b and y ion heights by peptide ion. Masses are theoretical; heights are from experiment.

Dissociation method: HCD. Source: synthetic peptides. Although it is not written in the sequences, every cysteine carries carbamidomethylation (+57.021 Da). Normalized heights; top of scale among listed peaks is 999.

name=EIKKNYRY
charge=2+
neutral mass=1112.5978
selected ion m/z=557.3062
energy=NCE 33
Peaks
(743.383,999) (y5)
(615.289,669) (y4)
(436.243,569) (y6++)
(871.478,500) (y6)
(466.769,330) (b7++)
(492.785,180) (y7++)
(501.246,120) (y3)
(338.182,70) (y2)
(372.195,70) (y5++)
(182.081,60) (y1)
(243.134,40) (b2)

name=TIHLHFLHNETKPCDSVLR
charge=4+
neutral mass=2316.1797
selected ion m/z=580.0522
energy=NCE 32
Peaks
(846.414,999) (y7)
(701.690,587) (y17+++)
(423.711,507) (y7++)
(618.309,476) (y15+++)
(659.825,444) (y11++)
(352.198,412) (b3)
(485.905,412) (y12+++)
(656.004,396) (y16+++)
(728.354,365) (y12++)
(926.960,333) (y15++)
(858.430,285) (y14++)
(474.303,254) (y4)
(589.330,190) (y5)
(749.361,190) (y6)
(784.896,190) (y13++)
(175.119,143) (y1)
(215.139,127) (b2)
(538.282,127) (y9++)
(572.623,111) (y14+++)
(465.282,95) (b4)
(375.208,79) (b6++)
(487.758,79) (y8++)
(500.280,79) (b8++)
(602.341,79) (b5)
(602.803,79) (y10++)
(974.509,79) (y8)
(1075.556,79) (y9)
(557.301,63) (b9++)
(523.600,48) (y13+++)
(983.502,48) (y16++)
(288.203,32) (y2)
(387.271,32) (y3)
(621.823,32) (b10++)
(736.394,32) (b12++)
(739.385,32) (y18+++)
(1204.599,32) (y10)
(1318.642,32) (y11)
(301.674,16) (b5++)
(615.302,16) (b15+++)
(644.312,16) (b16+++)

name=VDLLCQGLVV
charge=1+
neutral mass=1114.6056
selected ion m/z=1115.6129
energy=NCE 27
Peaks
(899.466,999) (b8)
(786.381,879) (b7)
(998.534,450) (b9)
(328.187,350) (b3)
(675.349,290) (y6)
(441.271,260) (b4)
(729.360,260) (b6)
(601.301,180) (b5)
(515.319,140) (y5)
(788.433,90) (y7)

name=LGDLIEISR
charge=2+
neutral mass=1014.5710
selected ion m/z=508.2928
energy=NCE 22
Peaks
(504.278,999) (y4)
(617.362,779) (y5)
(286.140,440) (b3)
(399.224,410) (b4)
(902.494,360) (y8)
(512.308,280) (b5)
(845.473,280) (y7)
(730.446,210) (y6)
(171.113,180) (b2)
(375.235,170) (y3)
(262.151,140) (y2)
(641.350,70) (b6)
(423.240,40) (y7++)
(754.435,40) (b7)
(175.119,30) (y1)
(365.727,10) (y6++)

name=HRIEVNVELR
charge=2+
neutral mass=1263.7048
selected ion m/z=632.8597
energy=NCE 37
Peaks
(429.738,999) (y7++)
(977.516,899) (b8)
(288.203,869) (y2)
(175.119,749) (y1)
(971.552,539) (y8)
(858.468,529) (y7)
(489.262,340) (b8++)
(375.206,220) (b6++)
(749.405,210) (b6)
(1090.600,180) (b9)
(294.167,160) (b2)
(424.741,140) (b7++)
(729.425,140) (y6)
(848.474,110) (b7)
(564.330,90) (y9++)
(536.294,80) (b4)
(630.357,80) (y5)
(545.804,40) (b9++)
(417.246,30) (y3)

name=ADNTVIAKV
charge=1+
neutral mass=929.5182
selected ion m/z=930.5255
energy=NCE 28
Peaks
(501.230,999) (b5)
(430.302,622) (y4)
(614.314,550) (b6)
(402.162,520) (b4)
(317.218,296) (y3)
(685.352,285) (b7)
(744.461,224) (y7)
(246.181,194) (y2)
(529.371,133) (y5)
(813.446,82) (b8)
(301.114,71) (b3)
(630.419,51) (y6)